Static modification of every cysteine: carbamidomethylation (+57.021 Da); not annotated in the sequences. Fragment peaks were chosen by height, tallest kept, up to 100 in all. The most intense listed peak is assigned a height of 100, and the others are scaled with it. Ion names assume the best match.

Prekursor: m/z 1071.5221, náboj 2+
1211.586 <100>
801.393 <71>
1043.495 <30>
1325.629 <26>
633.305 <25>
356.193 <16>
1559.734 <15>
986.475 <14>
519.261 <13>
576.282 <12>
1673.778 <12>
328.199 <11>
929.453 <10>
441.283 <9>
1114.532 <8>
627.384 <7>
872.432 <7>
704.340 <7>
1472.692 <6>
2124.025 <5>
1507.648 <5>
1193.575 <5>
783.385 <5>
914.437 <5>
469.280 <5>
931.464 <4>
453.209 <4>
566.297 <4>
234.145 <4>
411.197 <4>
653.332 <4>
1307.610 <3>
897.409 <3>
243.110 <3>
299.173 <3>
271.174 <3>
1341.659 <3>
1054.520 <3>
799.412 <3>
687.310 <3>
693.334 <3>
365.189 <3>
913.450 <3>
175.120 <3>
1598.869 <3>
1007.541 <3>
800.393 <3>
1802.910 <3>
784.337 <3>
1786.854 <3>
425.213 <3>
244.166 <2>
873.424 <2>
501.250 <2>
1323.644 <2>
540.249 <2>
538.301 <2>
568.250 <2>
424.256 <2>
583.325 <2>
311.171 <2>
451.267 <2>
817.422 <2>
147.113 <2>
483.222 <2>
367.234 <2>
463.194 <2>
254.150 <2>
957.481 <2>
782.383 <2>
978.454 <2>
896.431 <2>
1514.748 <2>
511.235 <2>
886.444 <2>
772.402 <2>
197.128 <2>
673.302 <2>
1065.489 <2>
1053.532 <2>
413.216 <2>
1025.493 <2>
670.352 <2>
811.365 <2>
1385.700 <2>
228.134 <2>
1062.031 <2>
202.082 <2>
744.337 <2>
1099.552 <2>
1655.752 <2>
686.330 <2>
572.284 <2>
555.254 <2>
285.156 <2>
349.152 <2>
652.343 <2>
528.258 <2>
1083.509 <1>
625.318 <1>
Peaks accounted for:
147.113 → y1 +K
234.145 → y2 +S
365.189 → y3 +M
519.261 → y5 +PG
576.282 → y6 +G
633.305 → y7 +G
704.340 → y8 +A
801.393 → y9 +P
872.432 → y10 +A
929.453 → y11 +G
986.475 → y12 +G
1043.495 → y13 +G
1114.532 → y14 +A
1211.586 → y15 +P
1325.629 → y16 +N
1472.692 → y17 +F
1559.734 → y18 +S
1673.778 → y19 +N
1786.854 → y20 +I
228.134 → b3 +GLG
285.156 → b4 +G
356.193 → b5 +A
469.280 → b6 +I
583.325 → b7 +N
670.352 → b8 +S
817.422 → b9 +F
931.464 → b10 +N
1099.552 → b12 +PA
1341.659 → b16
501.250 → y5-H2O
686.330 → y8-H2O
687.310 → y8-NH3
783.385 → y9-H2O
1025.493 → y13-H2O
1193.575 → y15-H2O
1307.610 → y16-H2O
1655.752 → y19-H2O
451.267 → b6-H2O
566.297 → b7-NH3
652.343 → b8-H2O
653.332 → b8-NH3
799.412 → b9-H2O
800.393 → b9-NH3
913.450 → b10-H2O
914.437 → b10-NH3
1323.644 → b16-H2O
328.199 → a5
441.283 → a6
202.082 → int(NS)
243.110 → int(AGGG)
299.173 → int(AIN)
349.152 → int(NSF)
411.197 → int(PAGGGA)
463.194 → int(NSFN)
Top hit: GLGGAINSFNPAGGGAPAGGPGMSK (confidence 99%)
PTMs: none; Error: -1.3 ppm; Share of listed intensity explained: 82%; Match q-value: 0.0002; Protein: Modulator of FtsH protease HflK (hflK1, A0ABY3Z932); Protein positions: 281-305; Protein's organism: Streptomyces rimosus; Measured neutral mass: 2141.030 Da; Order not fixed by the main ion series: G1-G3, P21-G22

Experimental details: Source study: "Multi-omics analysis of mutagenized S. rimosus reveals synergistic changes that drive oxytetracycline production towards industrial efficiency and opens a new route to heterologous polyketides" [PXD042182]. The sample was taken from Streptomyces rimosus subsp. rimosus. Recorded for this sample: material: cells. Digested with trypsin. Measured on Q Exactive HF. Note that fragments of known charge are reported as if singly charged.